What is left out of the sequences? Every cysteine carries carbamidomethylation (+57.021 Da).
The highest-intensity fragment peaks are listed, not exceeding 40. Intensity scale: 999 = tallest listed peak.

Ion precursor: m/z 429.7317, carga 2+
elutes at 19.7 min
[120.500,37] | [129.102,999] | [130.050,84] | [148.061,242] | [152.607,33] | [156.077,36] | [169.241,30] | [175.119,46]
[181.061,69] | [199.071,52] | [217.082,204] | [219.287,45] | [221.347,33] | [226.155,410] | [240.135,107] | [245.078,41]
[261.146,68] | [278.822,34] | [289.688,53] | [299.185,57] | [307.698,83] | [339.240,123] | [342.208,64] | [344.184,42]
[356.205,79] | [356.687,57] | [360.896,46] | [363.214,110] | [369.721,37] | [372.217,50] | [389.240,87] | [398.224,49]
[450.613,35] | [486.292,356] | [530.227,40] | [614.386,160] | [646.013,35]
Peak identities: [(130.050, "y1-H2O"), (148.061, "y1"), (217.082, "a2"), (245.078, "b2"), (261.146, "y2"), (299.185, "y5-NH3^2+"), (307.698, "y5^2+"), (339.240, "PKI internal"), (356.205, "b6^2+"), (363.214, "y6-H2O^2+"), (372.217, "y6^2+"), (389.240, "y3"), (486.292, "y4"), (614.386, "y5")]
Leading candidate: DEKPKIE
Chance of being right: 99%
Mods: none | Chemical formula: C37H63N9O14 | Calculated mass: 857.4494 Da | Precursor mass error: -0.7 ppm | Matched intensity: 42% | Backbone bonds with an ion: 6 of 6 | Taxon: Trichoplusia ni | Precursor neutral mass: 857.449 Da

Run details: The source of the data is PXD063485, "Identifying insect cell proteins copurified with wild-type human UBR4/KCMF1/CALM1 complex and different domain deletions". organism=Trichoplusia ni. Sample details: strain: High Five cells; material: purified recombinant human UBR4/KCMF1/CALM1 complex with copurified insect proteins; extract: HisTrap affinity and size-exclusion purification. Peptides were produced with Asp-N as the protease. The instrument was Orbitrap Exploris 480, and the fragmentation method was HCD.